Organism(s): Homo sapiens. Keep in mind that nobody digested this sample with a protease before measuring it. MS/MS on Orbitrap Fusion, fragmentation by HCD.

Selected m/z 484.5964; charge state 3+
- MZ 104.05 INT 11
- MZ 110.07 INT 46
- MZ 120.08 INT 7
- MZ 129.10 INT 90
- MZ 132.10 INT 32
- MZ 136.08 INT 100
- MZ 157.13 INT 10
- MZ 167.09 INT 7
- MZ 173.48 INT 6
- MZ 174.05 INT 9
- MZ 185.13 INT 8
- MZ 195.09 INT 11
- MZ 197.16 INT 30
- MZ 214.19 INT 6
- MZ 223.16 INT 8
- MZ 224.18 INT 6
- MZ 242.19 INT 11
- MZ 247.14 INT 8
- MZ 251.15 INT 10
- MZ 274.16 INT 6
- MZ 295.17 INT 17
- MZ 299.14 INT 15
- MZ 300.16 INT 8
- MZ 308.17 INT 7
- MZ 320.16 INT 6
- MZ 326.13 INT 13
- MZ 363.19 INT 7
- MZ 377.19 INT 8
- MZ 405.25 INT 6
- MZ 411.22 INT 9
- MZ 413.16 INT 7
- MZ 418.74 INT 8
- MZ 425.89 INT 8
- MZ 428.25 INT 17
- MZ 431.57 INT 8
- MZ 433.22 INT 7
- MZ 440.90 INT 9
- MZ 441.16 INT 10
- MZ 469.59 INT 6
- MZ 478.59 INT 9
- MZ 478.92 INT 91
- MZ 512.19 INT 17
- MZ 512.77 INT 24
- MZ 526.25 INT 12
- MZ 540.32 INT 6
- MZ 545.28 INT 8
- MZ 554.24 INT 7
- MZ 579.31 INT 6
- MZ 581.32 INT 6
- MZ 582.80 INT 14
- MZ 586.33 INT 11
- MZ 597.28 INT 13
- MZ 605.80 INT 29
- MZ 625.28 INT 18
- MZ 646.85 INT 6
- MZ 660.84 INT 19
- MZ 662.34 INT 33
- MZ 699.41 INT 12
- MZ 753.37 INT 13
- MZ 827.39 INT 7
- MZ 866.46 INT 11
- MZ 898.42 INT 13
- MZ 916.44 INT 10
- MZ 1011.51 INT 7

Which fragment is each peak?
{"imm M": 104.05, "imm H": 110.07, "y1": 132.10, "imm Y": 136.08, "IA-28 internal": 157.13, "GH-28 internal": 167.09, "IA internal": 185.13, "GH internal": 195.09, "a2": 214.19, "HL-28 internal": 223.16, "b2-18": 224.18, "b2": 242.19, "HL internal": 251.15, "y2": 295.17, "IAD internal": 300.16, "GHL internal": 308.17, "MGH internal": 326.13, "b7^2+": 377.19, "LKY internal": 405.25, "b4-17": 411.22, "y6^2+": 418.74, "b4": 428.25, "DMGH internal": 441.16, "precursor-17^3+": 478.92, "y8^2+": 512.77, "b10^2+": 579.31, "y4": 586.33, "y10-17^2+": 597.28, "y10^2+": 605.80, "b11^2+": 660.84, "y11^2+": 662.34, "y5": 699.41, "b7": 753.37, "b8": 866.46}

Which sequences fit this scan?
  KIADMGHLKYYL: confident, 99%

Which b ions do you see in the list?
b2, b4, b7, b8, b10 and b11.

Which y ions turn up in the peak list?
y1, y2, y4, y5, y6, y8, y10 and y11.